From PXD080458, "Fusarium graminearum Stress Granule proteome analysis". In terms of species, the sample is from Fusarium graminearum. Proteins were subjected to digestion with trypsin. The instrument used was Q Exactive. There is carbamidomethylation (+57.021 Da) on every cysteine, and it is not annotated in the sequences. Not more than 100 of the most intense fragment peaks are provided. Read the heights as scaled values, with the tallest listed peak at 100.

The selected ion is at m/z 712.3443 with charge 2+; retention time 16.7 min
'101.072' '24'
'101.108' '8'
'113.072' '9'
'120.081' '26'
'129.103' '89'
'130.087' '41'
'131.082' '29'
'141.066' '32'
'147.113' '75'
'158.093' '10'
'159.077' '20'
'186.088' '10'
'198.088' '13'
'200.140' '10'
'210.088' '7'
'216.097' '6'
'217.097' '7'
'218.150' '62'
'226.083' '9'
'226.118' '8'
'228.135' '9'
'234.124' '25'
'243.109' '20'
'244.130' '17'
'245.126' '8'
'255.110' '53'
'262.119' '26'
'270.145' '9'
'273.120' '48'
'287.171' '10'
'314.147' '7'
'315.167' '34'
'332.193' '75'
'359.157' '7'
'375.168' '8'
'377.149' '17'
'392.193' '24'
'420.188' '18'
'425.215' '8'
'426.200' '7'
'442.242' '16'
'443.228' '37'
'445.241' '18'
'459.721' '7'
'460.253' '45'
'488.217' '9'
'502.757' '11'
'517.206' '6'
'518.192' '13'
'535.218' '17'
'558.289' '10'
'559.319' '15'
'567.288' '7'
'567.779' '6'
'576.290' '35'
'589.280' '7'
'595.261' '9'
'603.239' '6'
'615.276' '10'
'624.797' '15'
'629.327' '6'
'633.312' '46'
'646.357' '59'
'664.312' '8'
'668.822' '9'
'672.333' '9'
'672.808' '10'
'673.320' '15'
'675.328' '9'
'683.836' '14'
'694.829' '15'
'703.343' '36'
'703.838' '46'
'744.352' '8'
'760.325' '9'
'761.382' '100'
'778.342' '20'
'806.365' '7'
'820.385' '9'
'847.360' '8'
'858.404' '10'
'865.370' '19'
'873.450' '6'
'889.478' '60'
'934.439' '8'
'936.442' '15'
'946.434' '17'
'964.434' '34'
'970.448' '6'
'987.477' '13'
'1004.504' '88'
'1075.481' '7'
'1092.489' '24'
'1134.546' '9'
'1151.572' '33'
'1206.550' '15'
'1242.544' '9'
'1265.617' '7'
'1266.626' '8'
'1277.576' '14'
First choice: GTNFDKDSVQNAK (confidence 0.99)
Elemental formula: C59H94N18O23
Neutral mass: 1422.674 Da
Order not shown by the fragments: none
Identified fragments: 761.382 (y7) | 129.103 (y1-H2O) | 1004.504 (y9) | 332.193 (y3) | 147.113 (y1) | 218.150 (y2) | 889.478 (y8) | 646.357 (y6) | 255.110 (b3-H2O) | 273.120 (b3) | 633.312 (y11²⁺) | 703.838 (p-NH3²⁺) | 460.253 (y4) | 130.087 (y1-NH3) | 443.228 (y4-NH3) | 703.343 (p-H2O²⁺) | 576.290 (y10²⁺) | 964.434 (b9) | 315.167 (y3-NH3) | 1151.572 (y10) | 141.066 (b2-H2O) | 131.082 (a2) | 120.081 (F immonium) | 262.119 (int. NF) | 234.124 (int. NF-CO) | 1092.489 (b10) | 392.193 (a4) | 101.072 (Q immonium) | 159.077 (b2) | 778.342 (b7) | 243.109 (int. QN) | 865.370 (b8) | 420.188 (b4) | 445.241 (y8²⁺) | 244.130 (int. DK) | 946.434 (b9-H2O) | 535.218 (b5) | 377.149 (int. NFD) | 442.242 (y4-H2O) | 624.797 (y11-NH3²⁺) | 936.442 (a9) | 1206.550 (b11) | 559.319 (y5) | 683.836 (y12²⁺) | 1277.576 (b12) | 987.477 (y9-NH3) | 198.088 (int. TN-H2O) | 518.192 (b5-NH3) | 502.757 (y9²⁺) | 186.088 (int. NA) | 200.140 (y2-H2O) | 158.093 (int. NA-CO) | 675.328 (y12-NH3²⁺) | 1134.546 (y10-NH3) | 228.135 (int. VQ) | 595.261 (b11-NH3²⁺) | 760.325 (b7-H2O) | 847.360 (b8-H2O) | 744.352 (y7-NH3) | 1266.626 (y11 13C) | 101.108 (K immonium) | 245.126 (a3) | 314.147 (int. QNA) | 567.288 (y10-H2O²⁺) | 1265.617 (y11) | 1075.481 (b10-NH3) | 359.157 (int. DKD) | 629.327 (y6-NH3) | 216.097 (int. TN) | 517.206 (b5-H2O) | 567.779 (y10-NH3²⁺)